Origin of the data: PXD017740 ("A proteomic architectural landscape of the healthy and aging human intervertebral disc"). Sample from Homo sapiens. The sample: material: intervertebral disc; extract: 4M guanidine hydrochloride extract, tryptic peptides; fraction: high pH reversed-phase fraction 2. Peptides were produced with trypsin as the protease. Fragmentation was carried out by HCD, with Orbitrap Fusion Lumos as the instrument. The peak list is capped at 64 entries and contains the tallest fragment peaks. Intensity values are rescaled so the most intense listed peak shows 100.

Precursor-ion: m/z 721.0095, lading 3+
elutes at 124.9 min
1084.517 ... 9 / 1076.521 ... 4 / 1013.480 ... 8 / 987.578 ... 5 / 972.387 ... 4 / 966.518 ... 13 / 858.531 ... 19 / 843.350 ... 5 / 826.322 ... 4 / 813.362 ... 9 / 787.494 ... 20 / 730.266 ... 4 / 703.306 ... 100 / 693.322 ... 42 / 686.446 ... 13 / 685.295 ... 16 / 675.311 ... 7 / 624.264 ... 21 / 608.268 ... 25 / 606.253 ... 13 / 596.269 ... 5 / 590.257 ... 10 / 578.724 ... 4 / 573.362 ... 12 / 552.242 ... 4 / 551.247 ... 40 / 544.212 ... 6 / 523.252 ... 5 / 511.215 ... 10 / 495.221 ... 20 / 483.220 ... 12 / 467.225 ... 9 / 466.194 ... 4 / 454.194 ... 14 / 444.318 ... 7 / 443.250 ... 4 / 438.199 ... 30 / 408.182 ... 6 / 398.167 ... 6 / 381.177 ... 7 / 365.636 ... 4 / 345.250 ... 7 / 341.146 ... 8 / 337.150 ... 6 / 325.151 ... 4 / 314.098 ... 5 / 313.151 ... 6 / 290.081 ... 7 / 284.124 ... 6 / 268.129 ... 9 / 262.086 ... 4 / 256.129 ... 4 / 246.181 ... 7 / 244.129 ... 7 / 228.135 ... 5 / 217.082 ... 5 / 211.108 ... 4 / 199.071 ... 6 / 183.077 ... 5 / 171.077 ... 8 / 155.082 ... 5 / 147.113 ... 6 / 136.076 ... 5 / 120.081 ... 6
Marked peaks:
147.113 y1
246.181 y2
345.250 y3
444.318 y4
573.362 y5
686.446 y6
787.494 y7
858.531 y8
987.578 y9
290.081 b2
730.266 b6
365.636 b6^2
843.350 b7
972.387 b8
544.212 b9^2
578.724 b10-H2O^2
262.086 a2
Sequence: C[Carbamidomethyl]EVM[Oxidation]HGIEDSEATLEVVVK
Probability correct: 99%
PTMs: carbamidomethylation on C1 and oxidation on M4 | Calculated monoisotopic mass: 2160.0079 Da | Bond coverage: 14 of 18